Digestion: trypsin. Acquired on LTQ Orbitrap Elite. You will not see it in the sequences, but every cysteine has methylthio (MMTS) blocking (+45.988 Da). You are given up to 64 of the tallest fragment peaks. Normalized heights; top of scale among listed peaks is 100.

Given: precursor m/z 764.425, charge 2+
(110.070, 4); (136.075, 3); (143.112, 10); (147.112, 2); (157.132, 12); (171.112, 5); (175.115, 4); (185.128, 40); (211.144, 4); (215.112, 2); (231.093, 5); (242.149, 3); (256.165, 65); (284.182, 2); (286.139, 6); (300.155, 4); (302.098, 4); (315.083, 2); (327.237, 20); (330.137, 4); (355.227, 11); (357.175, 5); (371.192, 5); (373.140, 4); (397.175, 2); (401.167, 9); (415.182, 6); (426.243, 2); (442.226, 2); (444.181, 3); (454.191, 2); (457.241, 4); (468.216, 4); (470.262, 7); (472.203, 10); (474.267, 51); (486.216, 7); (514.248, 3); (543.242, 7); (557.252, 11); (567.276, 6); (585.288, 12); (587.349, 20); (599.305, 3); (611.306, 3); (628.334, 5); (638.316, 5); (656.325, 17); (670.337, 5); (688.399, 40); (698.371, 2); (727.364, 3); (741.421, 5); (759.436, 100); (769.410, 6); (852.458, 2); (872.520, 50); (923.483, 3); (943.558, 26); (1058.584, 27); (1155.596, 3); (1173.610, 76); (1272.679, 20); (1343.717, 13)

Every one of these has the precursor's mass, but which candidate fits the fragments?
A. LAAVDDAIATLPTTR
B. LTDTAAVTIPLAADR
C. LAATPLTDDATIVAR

A; LAAVDDAIATLPTTR.

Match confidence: 99%
Fragment ions: 474.267: y4; 587.349: y5 +L; 688.399: y6 +T; 759.436: y7 +A; 872.520: y8 +I; 943.558: y9 +A; 1058.584: y10 +D; 1173.610: y11 +D; 1272.679: y12 +V; 1343.717: y13 +A; 185.128: b2 +LA; 256.165: b3 +A; 470.262: b5 +VD; 585.288: b6 +D; 656.325: b7 +A; 769.410: b8 +I; 457.241: y4-NH3; 741.421: y7-H2O; 1155.596: y11-H2O; 628.334: y12-NH3++; 567.276: b6-H2O; 638.316: b7-H2O; 923.483: b10-H2O; 157.132: a2; 171.112: internal AV; 211.144: internal LP; 242.149: internal AAV; 286.139: internal AVD; 300.155: internal DAI; 302.098: internal DDA; 357.175: internal AAVD; 371.192: internal DAIA; 401.167: internal AVDD; 415.182: internal DDAI